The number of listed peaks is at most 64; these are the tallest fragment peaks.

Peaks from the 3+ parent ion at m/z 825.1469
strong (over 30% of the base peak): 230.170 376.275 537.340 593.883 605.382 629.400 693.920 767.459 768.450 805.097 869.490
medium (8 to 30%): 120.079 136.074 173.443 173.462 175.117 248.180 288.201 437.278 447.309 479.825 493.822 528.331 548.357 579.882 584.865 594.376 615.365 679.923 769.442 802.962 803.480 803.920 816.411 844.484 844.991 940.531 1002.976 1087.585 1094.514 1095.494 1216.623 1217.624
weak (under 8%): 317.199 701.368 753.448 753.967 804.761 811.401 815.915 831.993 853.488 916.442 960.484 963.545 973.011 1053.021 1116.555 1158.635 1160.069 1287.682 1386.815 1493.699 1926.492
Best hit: (+229.16)-K(+229.16)GQTISLAEFATYGTAK(+229.16), 99%
Intensity explained: 64%; Order not shown by the fragments: K1-T4
Explained peaks:
* 120.079 = immonium F
* 136.074 = immonium Y
* 230.170 = cleaved tag
* 376.275 = y1
* 437.278 = b4 2+
* 447.309 = y2
* 493.822 = b5 2+
* 528.331 = b6-H2O 2+
* 537.340 = b6 2+
* 548.357 = y3
* 584.865 = b7-H2O 2+
* 593.883 = b7 2+
* 605.382 = y4
* 629.400 = b8 2+
* 693.920 = b9 2+
* 767.459 = b10 2+
* 768.450 = y5
* 802.962 = b11 2+
* 844.484 = b12-H2O 2+
* 844.991 = b12-NH3 2+
* 853.488 = b12 2+
* 869.490 = y6
* 940.531 = y7
* 963.545 = b14 2+
* 1087.585 = y8
* 1216.623 = y9
* 1217.624 = y9 M+1
* 1287.682 = y10
* 1386.815 = b9

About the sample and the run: This one is from Arabidopsis thaliana. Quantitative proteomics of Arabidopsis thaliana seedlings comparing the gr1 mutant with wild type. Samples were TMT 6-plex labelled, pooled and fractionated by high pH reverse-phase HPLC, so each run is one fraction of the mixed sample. The digestion used trypsin. Instrument used: Q Exactive. Fragmentation used: HCD.